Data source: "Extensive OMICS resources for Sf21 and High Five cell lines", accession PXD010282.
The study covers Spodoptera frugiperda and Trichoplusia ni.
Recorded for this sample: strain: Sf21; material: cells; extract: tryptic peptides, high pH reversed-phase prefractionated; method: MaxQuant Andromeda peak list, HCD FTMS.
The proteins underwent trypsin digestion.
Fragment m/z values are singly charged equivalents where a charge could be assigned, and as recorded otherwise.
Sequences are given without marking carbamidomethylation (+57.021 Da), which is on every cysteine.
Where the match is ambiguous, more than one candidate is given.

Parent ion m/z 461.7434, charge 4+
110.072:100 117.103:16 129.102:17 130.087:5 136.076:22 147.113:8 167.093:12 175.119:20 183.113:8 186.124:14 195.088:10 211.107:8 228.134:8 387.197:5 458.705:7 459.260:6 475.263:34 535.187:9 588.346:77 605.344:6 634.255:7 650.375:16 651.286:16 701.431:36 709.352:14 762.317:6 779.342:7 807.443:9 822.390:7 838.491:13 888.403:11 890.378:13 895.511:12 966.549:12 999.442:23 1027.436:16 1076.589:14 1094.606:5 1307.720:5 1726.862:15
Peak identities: {"175.119": "y1 +R", "475.263": "y4 +ATQ", "588.346": "y5 +L", "701.431": "y6 +I", "838.491": "y7 +H", "895.511": "y8 +G", "966.549": "y9 +A", "1094.606": "y10 +Q", "1307.720": "y12 +NV", "228.134": "b2 +VQ", "651.286": "b6", "387.197": "y3-NH3", "1076.589": "y10-H2O", "1726.862": "y16-H2O", "211.107": "b2-NH3", "634.255": "b6-NH3", "167.093": "int. GH-CO", "195.088": "int. GH", "110.072": "imm(H)"}
First choice: VQDGHNVQAGHILATQR
P(correct): 0.99
Close rivals: -
Mods: none; Formula: C77H126N28O25; Error: -0.2 ppm; Bond coverage: 11 of 16; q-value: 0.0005; Protein match: Large ribosomal subunit protein bL27m (SFRICE_000001, A0A2H1VGX0); Location: 47-63; Organism: Spodoptera frugiperda; Measured neutral mass: 1842.944 Da; Order not shown by the fragments: V1-Q2, D3-H5, A14-Q16